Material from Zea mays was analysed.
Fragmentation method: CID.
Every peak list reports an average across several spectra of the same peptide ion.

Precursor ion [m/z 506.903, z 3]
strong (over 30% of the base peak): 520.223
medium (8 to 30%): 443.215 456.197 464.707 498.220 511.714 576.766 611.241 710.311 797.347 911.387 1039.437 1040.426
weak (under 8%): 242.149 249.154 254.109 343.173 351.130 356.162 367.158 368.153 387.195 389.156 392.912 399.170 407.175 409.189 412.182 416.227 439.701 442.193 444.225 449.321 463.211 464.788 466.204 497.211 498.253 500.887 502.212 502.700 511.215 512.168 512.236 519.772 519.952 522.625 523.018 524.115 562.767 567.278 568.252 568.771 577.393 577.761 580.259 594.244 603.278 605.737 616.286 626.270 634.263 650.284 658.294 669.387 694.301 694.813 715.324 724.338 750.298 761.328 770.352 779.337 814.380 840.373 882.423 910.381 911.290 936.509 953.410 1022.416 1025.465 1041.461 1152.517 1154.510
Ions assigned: 367.158 (y3 +YAN) | 409.189 (b3 +RDH) | 611.241 (b5 +SD) | 710.311 (b6 +V) | 797.347 (b7 +S) | 399.170 (b7++) | 911.387 (b8 +N) | 456.197 (b8++) | 1039.437 (b9 +Q) | 520.223 (b9++) | 1152.517 (b10 +L) | 576.766 (b10++) | 658.294 (b11++ +Y) | 463.211 (y4-NH3) | 779.337 (b7-H2O) | 1022.416 (b9-NH3) | 511.215 (b9-H2O++) | 511.714 (b9-NH3++) | 568.252 (b10-NH3++) | 500.887 (precursor-H2O+++) | 242.149 (internal-QL) | 389.156 (internal-SDVS) | 443.215 (internal-SNQL) | 444.225 (internal-SNQL 13C) | 1040.426 (b9 13C)
Assignment: RDHSDVSNQLYAN 99%
Modifications: none
Backbone bonds with an ion: 8 of 12
Residues the ladder does not order: R1-H3, S4-D5, A12-N13